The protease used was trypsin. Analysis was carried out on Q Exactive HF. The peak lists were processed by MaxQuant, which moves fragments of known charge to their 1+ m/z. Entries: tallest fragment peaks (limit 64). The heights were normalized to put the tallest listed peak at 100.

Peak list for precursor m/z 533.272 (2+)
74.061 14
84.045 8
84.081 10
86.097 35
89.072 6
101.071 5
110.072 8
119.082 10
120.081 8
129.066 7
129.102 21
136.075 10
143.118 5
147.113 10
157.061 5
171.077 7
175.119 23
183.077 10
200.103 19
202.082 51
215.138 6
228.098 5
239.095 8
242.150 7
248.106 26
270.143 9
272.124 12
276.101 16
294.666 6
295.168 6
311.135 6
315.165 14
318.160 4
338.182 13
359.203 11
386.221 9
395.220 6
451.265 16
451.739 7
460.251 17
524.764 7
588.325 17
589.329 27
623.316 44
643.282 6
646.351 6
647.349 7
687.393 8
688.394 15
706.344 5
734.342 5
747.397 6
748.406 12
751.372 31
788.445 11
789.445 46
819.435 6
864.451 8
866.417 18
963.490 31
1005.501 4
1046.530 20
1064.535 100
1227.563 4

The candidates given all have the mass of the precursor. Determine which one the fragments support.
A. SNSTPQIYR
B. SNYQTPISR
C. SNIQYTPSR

Answer: C
Matched b and y ion counts: 5 for A, 3 for B and 8 for C.

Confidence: 0.99
Fragment annotation: 74.061 is imm(T), 84.045 is imm(Q-17), 86.097 is imm(L/I), 101.071 is imm(Q), 136.075 is imm(Y), 175.119 is y(1), 202.082 is b(2), 315.165 is b(3), 359.203 is y(3), 460.251 is y(4), 623.316 is y(5), 734.342 is y(6)-17, 751.372 is y(6), 864.451 is y(7)